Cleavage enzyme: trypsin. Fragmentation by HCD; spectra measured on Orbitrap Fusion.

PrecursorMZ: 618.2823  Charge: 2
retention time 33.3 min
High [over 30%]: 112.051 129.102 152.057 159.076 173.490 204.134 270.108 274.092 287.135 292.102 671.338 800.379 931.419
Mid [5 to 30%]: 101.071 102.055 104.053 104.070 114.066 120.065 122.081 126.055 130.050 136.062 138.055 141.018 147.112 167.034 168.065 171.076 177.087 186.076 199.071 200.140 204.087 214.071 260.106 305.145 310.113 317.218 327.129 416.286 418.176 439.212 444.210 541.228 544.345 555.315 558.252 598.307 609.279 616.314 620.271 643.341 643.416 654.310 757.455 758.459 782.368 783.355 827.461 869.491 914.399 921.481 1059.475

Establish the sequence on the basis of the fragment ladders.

Precursor at m/z 618.2823 and 2+, hence neutral mass 1234.550 Da.

Take water plus a proton (19.018) as the start and read the y series from the C-terminus:
y1 120.065: +101.047 = T
y2 177.087: +57.022 = G
y3 305.145: +128.058 = Q
How far from the last y ion to MH+? 930.41 = an unassigned stretch

Reading from the N-terminal end, the b series starts at a proton (1.007):
b2 200.140: +199.133 = a gap (could be A + K, in either order)
b4 444.210: +244.070 = a gap (could be D + E, or M(+15.99) + P, in either order)
b5 558.252: +114.042 = N
b6 671.338: +113.086 = L/I
b7 800.379: +129.041 = E
b8 931.419: +131.040 = M
b9 1059.475: +128.056 = Q
Taking water and the last b ion from MH+ leaves 158.07 = a gap (could be A + S, or G + T, in either order)

Together the steps give [199.133 Da][244.070 Da]NLEMQGT, with each open stretch written as its mass. Mass does not tell L from I, so L stands for either.

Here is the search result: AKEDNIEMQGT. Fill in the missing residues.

Gap 199.133 -> AK (199.132)
Gap 244.070 -> ED (244.070)
Its calculated mass is 1234.550 Da, and the precursor gives 1234.550.

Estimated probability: 99%
Matched peaks: {"101.071": "Q immonium", "102.055": "y1-H2O", "104.053": "M immonium", "120.065": "y1", "159.076": "y2-H2O", "177.087": "y2", "200.140": "b2", "287.135": "y3-H2O", "305.145": "y3", "418.176": "y4-H2O", "444.210": "b4", "541.228": "b5-NH3", "558.252": "b5", "609.279": "precursor-H2O(2+)", "643.341": "a6", "654.310": "b6-NH3", "671.338": "b6", "782.368": "b7-H2O", "783.355": "b7-NH3", "800.379": "b7", "914.399": "b8-NH3", "931.419": "b8", "1059.475": "b9"}